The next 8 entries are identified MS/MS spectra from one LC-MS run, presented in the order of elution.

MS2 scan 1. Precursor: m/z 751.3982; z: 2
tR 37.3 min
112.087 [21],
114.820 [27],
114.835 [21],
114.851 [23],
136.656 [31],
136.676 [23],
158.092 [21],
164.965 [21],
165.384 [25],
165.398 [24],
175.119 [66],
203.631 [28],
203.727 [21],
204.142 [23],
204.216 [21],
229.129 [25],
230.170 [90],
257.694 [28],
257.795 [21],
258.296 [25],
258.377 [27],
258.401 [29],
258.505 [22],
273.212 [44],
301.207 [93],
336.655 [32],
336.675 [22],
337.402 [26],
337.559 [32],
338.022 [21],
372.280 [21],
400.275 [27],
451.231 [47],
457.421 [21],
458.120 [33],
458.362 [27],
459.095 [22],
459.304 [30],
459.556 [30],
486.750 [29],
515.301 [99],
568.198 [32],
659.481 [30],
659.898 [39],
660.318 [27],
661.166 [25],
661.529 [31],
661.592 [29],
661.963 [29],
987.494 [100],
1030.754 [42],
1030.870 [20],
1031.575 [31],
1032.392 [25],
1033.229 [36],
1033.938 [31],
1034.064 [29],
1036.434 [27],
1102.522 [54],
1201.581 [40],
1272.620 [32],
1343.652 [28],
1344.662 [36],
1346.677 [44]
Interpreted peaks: y1 +R 175.119, y12 987.494, y13 +D 1102.522, y14 +V 1201.581, b1 +[+229.1629]-A 301.207, b2 +V 400.275, b3 +D 515.301, y1-NH3 158.092, y2-NH3 229.129, a1 273.212, a2 372.280, imm. R-NH3 112.087, cleaved tag 230.170
Proposed peptide: [+229.1629]-AVDSGGQGAAAAAAR, probability 90%
Mods: a TMT 6/10/11-plex tag on the N-terminus

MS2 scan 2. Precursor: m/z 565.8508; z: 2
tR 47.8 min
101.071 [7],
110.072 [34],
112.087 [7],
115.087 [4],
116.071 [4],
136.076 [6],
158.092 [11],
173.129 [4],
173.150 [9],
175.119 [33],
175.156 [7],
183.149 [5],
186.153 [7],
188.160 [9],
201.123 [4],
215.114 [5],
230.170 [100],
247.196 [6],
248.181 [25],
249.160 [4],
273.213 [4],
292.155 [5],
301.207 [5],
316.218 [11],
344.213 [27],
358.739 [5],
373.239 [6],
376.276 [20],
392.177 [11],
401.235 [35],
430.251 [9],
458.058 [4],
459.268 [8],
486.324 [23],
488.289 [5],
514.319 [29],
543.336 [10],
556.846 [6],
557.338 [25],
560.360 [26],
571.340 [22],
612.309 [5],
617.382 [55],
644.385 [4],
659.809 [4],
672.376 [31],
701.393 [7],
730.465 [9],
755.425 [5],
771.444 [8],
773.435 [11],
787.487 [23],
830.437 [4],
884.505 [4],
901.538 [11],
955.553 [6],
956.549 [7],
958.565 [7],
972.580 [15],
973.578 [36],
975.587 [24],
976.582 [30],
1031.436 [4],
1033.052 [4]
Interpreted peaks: y1 +K[+229.1629] 376.276, y3 +PS 560.360, y4 +G 617.382, y5 +L 730.465, y6 +G 787.487, b1 +[+229.1629]-N 344.213, b2 +G 401.235, b3 +L 514.319, b4 +G 571.340, b6 +PS 755.425, y3-NH3 543.336, a1 316.218, a2 373.239, a3 486.324, precursor-H2O 2+ 556.846, precursor-NH3 2+ 557.338, cleaved tag 230.170
Proposed peptide: [+229.1629]-NGLGPSK[+229.1629], probability 99%
Mods: a TMT 6/10/11-plex tag on the N-terminus and a TMT 6/10/11-plex tag on K7

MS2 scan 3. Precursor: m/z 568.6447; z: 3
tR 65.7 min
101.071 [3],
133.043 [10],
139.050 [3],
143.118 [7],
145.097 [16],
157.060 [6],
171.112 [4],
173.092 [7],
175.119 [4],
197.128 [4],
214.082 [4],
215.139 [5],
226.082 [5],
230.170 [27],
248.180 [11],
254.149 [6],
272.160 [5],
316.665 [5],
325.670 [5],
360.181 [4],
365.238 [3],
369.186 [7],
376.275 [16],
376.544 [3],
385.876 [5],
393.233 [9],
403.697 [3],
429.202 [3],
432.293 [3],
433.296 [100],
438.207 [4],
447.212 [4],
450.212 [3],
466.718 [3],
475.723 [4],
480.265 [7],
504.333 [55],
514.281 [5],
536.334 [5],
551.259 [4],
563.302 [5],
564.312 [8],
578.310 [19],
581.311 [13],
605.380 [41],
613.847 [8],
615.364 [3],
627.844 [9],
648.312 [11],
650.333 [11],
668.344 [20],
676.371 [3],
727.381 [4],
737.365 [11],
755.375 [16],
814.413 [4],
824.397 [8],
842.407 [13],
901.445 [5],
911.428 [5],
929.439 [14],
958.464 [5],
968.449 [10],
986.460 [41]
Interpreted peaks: y1 +K[+229.1629] 376.275, y2 +G 433.296, y3 +A 504.333, y4 +T 605.380, b1 +[+229.1629]-Y 393.233, b2 +S 480.265, b3 +T 581.311, b4 +S 668.344, b5 +S 755.375, b6 +S 842.407, b7 +S 929.439, b8 +G 986.460, b3-H2O 563.302, b4-H2O 650.333, b5-H2O 737.365, b6-H2O 824.397, b7-H2O 911.428, b8-H2O 968.449, a1 365.238, a5 727.381, a6 814.413, a7 901.445, a8 958.464, internal GL-CO 143.118, internal TA-CO 145.097, internal GL 171.112, internal TA 173.092, internal LT-H2O 197.128, internal LT 215.139, internal GLT-H2O 254.149, internal GLT 272.160, cleaved tag 230.170
Proposed peptide: [+229.1629]-YSTSSSSGLTAGK[+229.1629], probability 99%
Mods: a TMT 6/10/11-plex tag on the N-terminus and a TMT 6/10/11-plex tag on K13

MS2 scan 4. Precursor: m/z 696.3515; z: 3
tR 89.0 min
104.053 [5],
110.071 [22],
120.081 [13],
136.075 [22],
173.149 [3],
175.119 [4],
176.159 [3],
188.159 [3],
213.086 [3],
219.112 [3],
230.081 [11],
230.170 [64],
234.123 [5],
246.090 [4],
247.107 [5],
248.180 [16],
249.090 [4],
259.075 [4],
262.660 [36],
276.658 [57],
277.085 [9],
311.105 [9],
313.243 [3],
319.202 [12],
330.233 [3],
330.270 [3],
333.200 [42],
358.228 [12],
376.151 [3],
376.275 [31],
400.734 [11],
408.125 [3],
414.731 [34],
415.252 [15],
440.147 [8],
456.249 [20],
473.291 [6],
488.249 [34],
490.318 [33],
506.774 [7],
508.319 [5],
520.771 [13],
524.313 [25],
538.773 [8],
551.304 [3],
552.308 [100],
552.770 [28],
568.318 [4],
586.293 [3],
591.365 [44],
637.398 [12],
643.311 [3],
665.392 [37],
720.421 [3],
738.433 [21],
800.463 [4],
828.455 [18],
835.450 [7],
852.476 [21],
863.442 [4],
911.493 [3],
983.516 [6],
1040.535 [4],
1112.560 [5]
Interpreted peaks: y1 +K[+229.1629] 376.275, y2 +N 490.318, y3 +T 591.365, y4 +F 738.433, y5 +N 852.476, y6 +M 983.516, y7 +E 1112.560, b1 +[+229.1629]-Q 358.228, b2 +G 415.252, b3 +H 552.308, b3 2+ 276.658, b4 +I 665.392, b4 2+ 333.200, b5 +Y 828.455, b5 2+ 414.731, b6 2+ +M[+15.9949] 488.249, b7 2+ +E 552.770, y2-NH3 473.291, y4-H2O 720.421, y5-NH3 835.450, b6-CH4SO 911.493, b7-CH4SO 1040.535, a1 330.233, a3 524.313, a4 637.398, a5 800.463, internal MN 246.090, internal M[+15.9949]E-CO 249.090, internal M[+15.9949]E-H2O 259.075, internal M[+15.9949]E 277.085, internal YM[+15.9949] 311.105, internal M[+15.9949]EM 408.125, internal YM[+15.9949]E 440.147, imm. M 104.053, imm. H 110.071, imm. F 120.081, imm. Y 136.075, cleaved tag 230.170
Proposed peptide: [+229.1629]-QGHIYM[+15.9949]EMNFTNK[+229.1629], probability 99%
Mods: a TMT 6/10/11-plex tag on the N-terminus, oxidation on M6 and a TMT 6/10/11-plex tag on K13

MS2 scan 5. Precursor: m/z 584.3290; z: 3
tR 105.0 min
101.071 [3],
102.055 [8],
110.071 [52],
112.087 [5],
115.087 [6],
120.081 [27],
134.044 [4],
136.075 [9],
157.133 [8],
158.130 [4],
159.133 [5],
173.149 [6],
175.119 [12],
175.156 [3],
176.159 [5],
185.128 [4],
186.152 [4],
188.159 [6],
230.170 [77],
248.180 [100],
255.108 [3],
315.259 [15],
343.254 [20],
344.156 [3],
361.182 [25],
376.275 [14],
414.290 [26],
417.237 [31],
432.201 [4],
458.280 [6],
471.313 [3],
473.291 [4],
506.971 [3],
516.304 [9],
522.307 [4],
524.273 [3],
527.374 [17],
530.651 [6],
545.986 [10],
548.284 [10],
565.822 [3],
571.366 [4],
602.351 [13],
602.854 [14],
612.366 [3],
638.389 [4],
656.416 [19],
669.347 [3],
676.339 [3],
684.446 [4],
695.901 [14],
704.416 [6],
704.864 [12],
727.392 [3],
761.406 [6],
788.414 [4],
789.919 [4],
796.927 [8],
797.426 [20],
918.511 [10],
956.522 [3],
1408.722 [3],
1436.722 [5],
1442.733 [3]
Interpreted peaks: y1 +D 134.044, y3 +RA 361.182, y5 2+ +K[+229.1629]D 417.237, y7 2+ +FD 548.284, y9 2+ +LE 669.347, y10 +A 1408.722, y10 2+ 704.864, b1 +[+229.1629]-I 343.254, b2 +A 414.290, b3 +L 527.374, b4 +E 656.416, b6 +FD 918.511, b7 2+ +K[+229.1629] 638.389, b8 2+ +D 695.901, y3-NH3 344.156, a1 315.259, imm. E 102.055, imm. R-NH3 112.087, imm. F 120.081, cleaved tag 230.170
Proposed peptide: [+229.1629]-IALEFDK[+229.1629]DRAD, probability 99%
Mods: a TMT 6/10/11-plex tag on the N-terminus and a TMT 6/10/11-plex tag on K7

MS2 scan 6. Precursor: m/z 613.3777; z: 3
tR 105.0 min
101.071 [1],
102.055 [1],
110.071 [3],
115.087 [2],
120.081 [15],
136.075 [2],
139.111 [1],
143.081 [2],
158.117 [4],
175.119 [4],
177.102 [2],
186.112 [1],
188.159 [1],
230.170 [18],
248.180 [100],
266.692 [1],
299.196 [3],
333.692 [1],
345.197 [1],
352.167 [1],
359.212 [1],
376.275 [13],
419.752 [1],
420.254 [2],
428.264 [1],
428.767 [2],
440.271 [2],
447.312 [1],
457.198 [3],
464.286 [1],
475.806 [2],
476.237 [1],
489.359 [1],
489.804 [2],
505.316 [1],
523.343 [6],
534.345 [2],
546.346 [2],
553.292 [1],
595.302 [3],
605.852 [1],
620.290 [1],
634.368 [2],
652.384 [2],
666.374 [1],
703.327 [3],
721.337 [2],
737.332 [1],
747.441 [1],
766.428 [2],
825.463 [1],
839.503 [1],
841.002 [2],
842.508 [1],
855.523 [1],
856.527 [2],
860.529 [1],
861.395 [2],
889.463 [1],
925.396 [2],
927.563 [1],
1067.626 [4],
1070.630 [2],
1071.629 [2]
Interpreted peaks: y1 +K[+229.1629] 376.275, y2 +E 505.316, y3 +E 634.368, y4 +L 747.441, y5 +L 860.529, b1 +[+229.1629]-E 359.212, b3 2+ +K[+229.1629]Y 440.271, b4 2+ +V 489.804, b5 2+ +L 546.346, y5-H2O 842.508, imm. E 102.055, imm. Y 136.075, cleaved tag 230.170
Proposed peptide: [+229.1629]-EK[+229.1629]YVLLEEK[+229.1629], probability 90%
Mods: a TMT 6/10/11-plex tag on the N-terminus, a TMT 6/10/11-plex tag on K2 and a TMT 6/10/11-plex tag on K9

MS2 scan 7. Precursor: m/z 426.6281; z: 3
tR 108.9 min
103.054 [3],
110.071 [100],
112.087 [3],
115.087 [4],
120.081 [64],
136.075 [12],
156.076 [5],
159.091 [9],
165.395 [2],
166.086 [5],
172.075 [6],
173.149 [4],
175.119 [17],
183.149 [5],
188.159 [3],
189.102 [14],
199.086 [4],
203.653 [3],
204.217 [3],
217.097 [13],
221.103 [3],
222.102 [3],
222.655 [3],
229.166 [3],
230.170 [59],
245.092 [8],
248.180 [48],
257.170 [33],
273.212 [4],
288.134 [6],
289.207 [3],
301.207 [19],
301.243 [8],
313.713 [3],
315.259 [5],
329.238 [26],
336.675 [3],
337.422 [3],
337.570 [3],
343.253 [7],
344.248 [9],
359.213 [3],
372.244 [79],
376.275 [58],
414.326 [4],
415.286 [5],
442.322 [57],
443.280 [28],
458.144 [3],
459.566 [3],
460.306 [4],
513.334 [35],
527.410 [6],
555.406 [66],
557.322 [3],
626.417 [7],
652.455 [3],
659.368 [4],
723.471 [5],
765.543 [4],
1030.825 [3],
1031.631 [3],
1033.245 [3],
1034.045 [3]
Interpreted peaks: y1 +K[+229.1629] 376.275, y2 +H 513.334, y2 2+ 257.170, y3 +L 626.417, y3 2+ 313.713, y4 +P 723.471, b1 +[+229.1629]-V 329.238, b2 +L 442.322, b3 +L 555.406, b4 +P 652.455, b5 +L 765.543, a1 301.243, a2 414.326, a3 527.410, imm. H 110.071, cleaved tag 230.170
Proposed peptide: [+229.1629]-VLLPLHK[+229.1629], probability 99%
Mods: a TMT 6/10/11-plex tag on the N-terminus and a TMT 6/10/11-plex tag on K7

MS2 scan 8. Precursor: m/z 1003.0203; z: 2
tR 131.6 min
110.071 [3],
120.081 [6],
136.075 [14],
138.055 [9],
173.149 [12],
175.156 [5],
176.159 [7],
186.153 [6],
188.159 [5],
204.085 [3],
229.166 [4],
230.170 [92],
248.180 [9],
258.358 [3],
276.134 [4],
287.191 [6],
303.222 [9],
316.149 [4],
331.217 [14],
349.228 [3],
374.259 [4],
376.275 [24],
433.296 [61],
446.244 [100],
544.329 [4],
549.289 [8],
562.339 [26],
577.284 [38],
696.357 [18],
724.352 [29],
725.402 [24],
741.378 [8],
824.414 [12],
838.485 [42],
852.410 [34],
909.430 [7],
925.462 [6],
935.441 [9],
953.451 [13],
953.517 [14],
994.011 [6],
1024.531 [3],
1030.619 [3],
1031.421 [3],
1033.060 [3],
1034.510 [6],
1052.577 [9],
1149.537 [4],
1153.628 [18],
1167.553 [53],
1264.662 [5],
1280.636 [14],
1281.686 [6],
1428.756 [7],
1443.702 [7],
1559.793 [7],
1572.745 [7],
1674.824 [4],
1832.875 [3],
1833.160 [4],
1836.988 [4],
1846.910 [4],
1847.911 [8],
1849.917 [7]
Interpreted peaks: y1 +K[+229.1629] 376.275, y2 +G 433.296, y3 +E 562.339, y4 +Y 725.402, y5 +L 838.485, y6 +D 953.517, y7 +V 1052.577, y8 +T 1153.628, y9 +Q 1281.686, y10 +F 1428.756, y11 +M 1559.793, y12 +D 1674.824, b1 +[+229.1629]-T 331.217, b2 +D 446.244, b3 +M 577.284, b4 +F 724.352, b5 +Q 852.410, b6 +T 953.451, b8 +VD 1167.553, b9 +L 1280.636, b10 +Y 1443.702, b11 +E 1572.745, y3-H2O 544.329, y9-NH3 1264.662, b6-H2O 935.441, b7-H2O 1034.510, b8-H2O 1149.537, a1 303.222, a3 549.289, a4 696.357, a5 824.414, a6 925.462, precursor-H2O 2+ 994.011, internal FQ 276.134, internal TVD 316.149, imm. F 120.081, imm. Y 136.075, cleaved tag 230.170
Proposed peptide: [+229.1629]-TDMFQTVDLYEGK[+229.1629], probability 99%
Mods: a TMT 6/10/11-plex tag on the N-terminus and a TMT 6/10/11-plex tag on K13

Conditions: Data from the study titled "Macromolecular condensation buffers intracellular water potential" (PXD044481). Species sampled: Mus musculus. Recorded for this sample: material: primary lung fibroblasts; tmt channels: control, hypoosmotic, hyperosmotic, low temperature, high temperature (duplicates) mixed in one run. For digestion, trypsin was used. The spectra come from Q Exactive, and fragmentation was by HCD.